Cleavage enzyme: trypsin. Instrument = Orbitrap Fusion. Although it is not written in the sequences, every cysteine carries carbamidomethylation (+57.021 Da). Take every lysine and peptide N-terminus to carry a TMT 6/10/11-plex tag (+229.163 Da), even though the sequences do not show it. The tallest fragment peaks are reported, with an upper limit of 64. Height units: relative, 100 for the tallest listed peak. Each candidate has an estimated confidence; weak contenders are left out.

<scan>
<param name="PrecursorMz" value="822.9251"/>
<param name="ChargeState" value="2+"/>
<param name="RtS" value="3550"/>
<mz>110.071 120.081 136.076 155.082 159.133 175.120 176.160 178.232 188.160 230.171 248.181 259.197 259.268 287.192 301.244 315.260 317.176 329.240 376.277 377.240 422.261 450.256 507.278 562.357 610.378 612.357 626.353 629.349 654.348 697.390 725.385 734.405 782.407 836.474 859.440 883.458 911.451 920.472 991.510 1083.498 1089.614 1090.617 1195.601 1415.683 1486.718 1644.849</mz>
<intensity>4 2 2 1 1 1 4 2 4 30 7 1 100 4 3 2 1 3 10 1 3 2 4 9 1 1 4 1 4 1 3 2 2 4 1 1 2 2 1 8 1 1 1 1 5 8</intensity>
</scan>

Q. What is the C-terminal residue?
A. K (lysine).

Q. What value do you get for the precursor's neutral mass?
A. 1643.836 Da [(m/z − 1.00728) × 2].

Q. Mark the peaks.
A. 376.277 = y_1 +K | 562.357 = y_2 +W | 734.405 = y_4 +GD | 920.472 = y_6 +GE | 991.510 = y_7 +A | 1195.601 = y_9 +GF | 287.192 = b_1 +G | 450.256 = b_2 +Y | 507.278 = b_3 +G | 654.348 = b_4 +F | 725.385 = b_5 +A | 782.407 = b_6 +G | 911.451 = b_7 +E | 1083.498 = b_9 +GD | 259.197 = a_1 | 422.261 = a_2 | 626.353 = a_4 | 697.390 = a_5 | 883.458 = a_7 | 1644.849 = parent | 120.081 = immonium F | 136.076 = immonium Y | 230.171 = cleaved tag

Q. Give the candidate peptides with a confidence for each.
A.
- GYGFAGEGDWK (confidence 99%)

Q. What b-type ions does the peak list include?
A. b1, b2, b3, b4, b5, b6, b7 and b9.

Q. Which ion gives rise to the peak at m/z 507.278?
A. The identity of the m/z 507.278 peak is b_3: the first 3 residues (GYG), charge 1+.

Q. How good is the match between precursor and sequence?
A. Since the calculated m/z is 822.9248, the error works out to +0.4 ppm.